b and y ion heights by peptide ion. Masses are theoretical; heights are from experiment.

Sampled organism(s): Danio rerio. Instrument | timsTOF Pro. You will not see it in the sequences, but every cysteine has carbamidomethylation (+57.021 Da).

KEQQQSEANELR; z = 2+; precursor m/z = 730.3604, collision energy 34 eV
288.203:25 [y2]
386.203:15 [b3]
514.262:68 [b4]
531.289:32 [y4]
602.326:32 [y5]
642.321:39 [b5]
731.368:100 [y6]
818.400:29 [y7]
946.459:7 [y8]
1074.517:6 [y9]
1202.576:14 [y10]

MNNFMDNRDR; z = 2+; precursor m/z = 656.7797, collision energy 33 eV
246.091:31 [b2]
290.146:12 [y2]
360.134:33 [b3]
446.247:14 [y3]
507.202:20 [b4]
560.290:100 [y4]
638.242:17 [b5]
675.317:22 [y5]
753.269:10 [b6]
806.357:10 [y6]
1023.414:5 [b8]
1067.469:7 [y8]
1138.440:18 [b9]

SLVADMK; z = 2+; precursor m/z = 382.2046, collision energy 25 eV
201.123:17 [b2]
278.153:26 [y2]
300.192:32 [b3]
393.180:31 [y3]
464.217:100 [y4]
563.286:69 [y5]
676.370:5 [y6]

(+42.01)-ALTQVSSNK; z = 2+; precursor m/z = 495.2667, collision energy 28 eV
227.139:16 [b2]
261.156:12 [y2]
328.187:34 [b3]
348.188:37 [y3]
435.220:95 [y4]
456.245:14 [b4]
534.288:100 [y5]
555.314:11 [b5]
642.346:3 [b6]
662.347:69 [y6]
729.378:7 [b7]
763.394:78 [y7]
843.421:14 [b8]
876.479:19 [y8]

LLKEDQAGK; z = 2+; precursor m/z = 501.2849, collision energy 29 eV
204.134:16 [y2]
227.175:11 [b2]
275.171:11 [y3]
403.230:36 [y4]
484.313:8 [b4]
518.257:60 [y5]
599.340:16 [b5]
647.299:100 [y6]
727.398:12 [b6]
775.394:86 [y7]
798.436:17 [b7]
855.457:13 [b8]
888.479:21 [y8]

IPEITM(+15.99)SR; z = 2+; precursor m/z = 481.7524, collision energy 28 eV
262.151:6 [y2]
340.187:47 [b3]
409.186:48 [y3]
453.271:24 [b4]
510.234:100 [y4]
554.318:10 [b5]
623.318:90 [y5]
752.361:61 [y6]
849.413:67 [y7]

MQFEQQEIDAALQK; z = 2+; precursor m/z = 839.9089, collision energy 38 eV
260.106:100 [b2]
275.171:38 [y2]
388.255:53 [y3]
407.175:43 [b3]
459.293:29 [y4]
530.330:50 [y5]
536.217:52 [b4]
645.357:37 [y6]
664.276:38 [b5]
758.441:10 [y7]
792.334:59 [b6]
887.483:51 [y8]
921.377:9 [b7]
1015.542:9 [y9]
1143.600:10 [y10]
1149.488:8 [b9]
1272.643:14 [y11]
1291.562:17 [b11]
1419.711:18 [y12]
1532.705:8 [b13]

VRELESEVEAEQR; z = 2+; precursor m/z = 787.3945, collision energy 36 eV
256.177:38 [b2]
303.178:80 [y2]
385.219:35 [b3]
432.220:100 [y3]
498.303:49 [b4]
503.257:80 [y4]
627.346:82 [b5]
632.300:20 [y5]
731.368:40 [y6]
843.421:67 [b7]
942.489:78 [b8]
947.443:69 [y8]
1076.485:20 [y9]
1142.569:45 [b10]
1189.570:16 [y10]
1318.612:65 [y11]

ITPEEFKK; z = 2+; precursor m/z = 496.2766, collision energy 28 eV
275.208:27 [y2]
422.276:26 [y3]
441.234:28 [b4]
551.319:47 [y4]
680.361:52 [y5]
717.345:35 [b6]
777.414:100 [y6]
845.440:23 [b7]
878.462:11 [y7]

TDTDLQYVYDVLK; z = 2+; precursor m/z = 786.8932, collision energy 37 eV
260.197:56 [y2]
318.130:80 [b3]
359.265:73 [y3]
433.157:100 [b4]
474.292:55 [y4]
546.241:77 [b5]
637.356:74 [y5]
674.299:88 [b6]
736.424:77 [y6]
837.362:36 [b7]
899.487:42 [y7]
1027.546:53 [y8]

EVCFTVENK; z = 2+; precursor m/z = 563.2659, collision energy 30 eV
229.118:24 [b2]
261.156:30 [y2]
389.149:25 [b3]
390.198:100 [y3]
489.267:55 [y4]
590.314:50 [y5]
737.383:47 [y6]
897.413:29 [y7]
996.482:16 [y8]

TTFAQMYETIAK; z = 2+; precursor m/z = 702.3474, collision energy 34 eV
203.103:11 [b2]
218.150:13 [y2]
331.234:11 [y3]
350.171:33 [b3]
421.208:19 [b4]
432.282:36 [y4]
549.267:9 [b5]
561.324:31 [y5]
680.307:8 [b6]
724.388:73 [y6]
843.371:8 [b7]
855.428:100 [y7]
972.413:3 [b8]
983.487:75 [y8]
1054.524:68 [y9]
1073.461:1 [b9]
1201.592:26 [y10]
1302.640:3 [y11]

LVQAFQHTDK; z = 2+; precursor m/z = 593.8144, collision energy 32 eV
341.218:48 [b3]
363.187:100 [y3]
412.255:29 [b4]
500.246:87 [y4]
628.305:44 [y5]
687.382:25 [b6]
775.373:12 [y6]
824.441:11 [b7]
846.410:65 [y7]
974.469:44 [y8]
1073.537:29 [y9]